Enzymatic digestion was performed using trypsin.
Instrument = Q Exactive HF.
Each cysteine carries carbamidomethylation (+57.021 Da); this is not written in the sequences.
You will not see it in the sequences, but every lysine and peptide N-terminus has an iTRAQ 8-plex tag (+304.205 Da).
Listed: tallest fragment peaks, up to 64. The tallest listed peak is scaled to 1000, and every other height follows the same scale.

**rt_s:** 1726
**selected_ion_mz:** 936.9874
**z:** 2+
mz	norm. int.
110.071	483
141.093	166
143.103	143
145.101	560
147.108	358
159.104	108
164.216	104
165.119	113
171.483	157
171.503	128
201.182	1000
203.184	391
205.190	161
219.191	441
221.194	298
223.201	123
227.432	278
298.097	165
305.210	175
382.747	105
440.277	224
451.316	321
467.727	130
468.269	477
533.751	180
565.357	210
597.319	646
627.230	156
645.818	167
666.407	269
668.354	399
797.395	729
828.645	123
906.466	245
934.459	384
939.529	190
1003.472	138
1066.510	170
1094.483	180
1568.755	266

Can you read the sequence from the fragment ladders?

The precursor sits at m/z 936.9874 with charge 2+, so the neutral mass is 1871.960 Da.

y ladder, starting at 19.018 for water plus a proton, read from the C-terminus:
y1 451.316: +432.298 = K(+304.21)
y2 565.357: +114.041 = N
y3 666.407: +101.050 = T
y5 939.529: +273.122 = a gap, perhaps C(+57.02) + L/I, or S + W
Last y ion to MH+: 933.44 = residues not identified by this step

b series (read from the N-terminus; start 1.007, a proton):
b1 468.269: +467.262 = Y with the terminal +304.21
b2 597.319: +129.050 = E
b3 668.354: +71.035 = A
b4 797.395: +129.041 = E
b5 934.459: +137.064 = H
b6 1094.483: +160.024 = C(+57.02)

Joining the ladders at b 1094.483 and y 666.407: 113.08 = L/I

The match is YEAEHCLTNK (calculated mass 1871.966 Da). Caveat: nothing in these steps tells L from I.

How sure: 0.99
Peak assignments: 451.316 = y1; 565.357 = y2; 666.407 = y3; 939.529 = y5; 468.269 = b1; 597.319 = b2; 668.354 = b3; 797.395 = b4; 934.459 = b5; 467.727 = b5^2; 1094.483 = b6; 645.818 = b8-H2O^2; 440.277 = a1; 298.097 = int HC; 110.071 = immonium H; 305.210 = tag ion